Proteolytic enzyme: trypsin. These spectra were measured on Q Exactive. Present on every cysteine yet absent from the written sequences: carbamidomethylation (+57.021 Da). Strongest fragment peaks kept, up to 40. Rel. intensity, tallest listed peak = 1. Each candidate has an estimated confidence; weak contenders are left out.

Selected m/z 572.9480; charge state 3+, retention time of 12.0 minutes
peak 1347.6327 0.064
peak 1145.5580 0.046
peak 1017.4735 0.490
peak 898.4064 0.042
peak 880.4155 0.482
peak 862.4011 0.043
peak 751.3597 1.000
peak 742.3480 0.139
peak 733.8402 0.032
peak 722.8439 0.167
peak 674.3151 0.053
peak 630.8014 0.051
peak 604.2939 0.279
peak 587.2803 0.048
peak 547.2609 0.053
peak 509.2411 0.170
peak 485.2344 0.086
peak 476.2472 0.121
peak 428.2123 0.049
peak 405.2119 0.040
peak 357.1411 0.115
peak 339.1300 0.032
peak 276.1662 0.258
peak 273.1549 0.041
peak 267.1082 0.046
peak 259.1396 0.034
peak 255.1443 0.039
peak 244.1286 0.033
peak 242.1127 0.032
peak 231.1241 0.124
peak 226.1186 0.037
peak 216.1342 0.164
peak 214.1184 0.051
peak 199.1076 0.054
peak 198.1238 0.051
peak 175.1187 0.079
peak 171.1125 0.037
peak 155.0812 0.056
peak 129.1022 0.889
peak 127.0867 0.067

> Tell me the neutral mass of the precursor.
Using (m/z − 1.00728) × 3, the mass is 1715.822 Da.

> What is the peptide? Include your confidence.
SKGPSDKHEFQAETR
How sure: 98%
Runners-up: none in contention

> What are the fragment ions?
y1 175.1187 | y2 276.1662 | y3 405.2119 | y4 476.2472 | y7 880.4155 | y8 1017.4735 | y8^2+ 509.2411 | y9 1145.5580 | y10^2+ 630.8014 | y11 1347.6327 | y11^2+ 674.3151 | y12^2+ 722.8439 | b2 216.1342 | b3 273.1549 | y2-NH3 259.1396 | y5-NH3 587.2803 | y7-H2O 862.4011 | y13-H2O^2+ 742.3480 | b2-H2O 198.1238 | b2-NH3 199.1076 | b3-H2O 255.1443 | internal-GP-CO 127.0867 | internal-GP 155.0812 | internal-GPS 242.1127 | internal-DK 244.1286 | internal-HE 267.1082 | internal-GPSD 357.1411 | internal-PSDK 428.2123